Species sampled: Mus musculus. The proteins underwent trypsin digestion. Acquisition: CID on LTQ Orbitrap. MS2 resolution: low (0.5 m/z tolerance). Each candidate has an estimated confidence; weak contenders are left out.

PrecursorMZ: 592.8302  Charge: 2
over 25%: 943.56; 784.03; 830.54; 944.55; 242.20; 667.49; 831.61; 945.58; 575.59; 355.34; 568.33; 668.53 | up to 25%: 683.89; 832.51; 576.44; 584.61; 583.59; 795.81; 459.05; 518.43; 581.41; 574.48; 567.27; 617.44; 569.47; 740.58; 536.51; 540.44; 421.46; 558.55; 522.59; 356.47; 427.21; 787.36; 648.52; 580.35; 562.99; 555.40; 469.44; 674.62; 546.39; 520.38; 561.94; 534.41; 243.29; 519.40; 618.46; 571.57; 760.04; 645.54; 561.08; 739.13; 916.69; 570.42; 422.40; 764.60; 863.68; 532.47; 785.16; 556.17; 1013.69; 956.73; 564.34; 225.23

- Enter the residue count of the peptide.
  The peptide has 9 residues.

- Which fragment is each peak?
  225.23 b2-NH3, 242.20 b2, 355.34 b3, 356.47 b3 M+1, 421.46 y3, 518.43 b4, 519.40 b4 M+1, 536.51 y8^2+, 568.33 y4, 569.47 y4 M+1, 617.44 b5, 618.46 b5 M+1, 667.49 y5, 764.60 b6, 830.54 y6, 831.61 y6 M+1, 863.68 b7, 943.56 y7, 944.55 y7 M+1

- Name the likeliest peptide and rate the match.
  LQLYVFVM[Oxidation]R (0.99)

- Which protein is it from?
  Calcium-dependent secretion activator 1 (Cadps, Q80TJ1), residues 117 to 125.

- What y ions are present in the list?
  y3, y4, y5, y6, y7 and y8.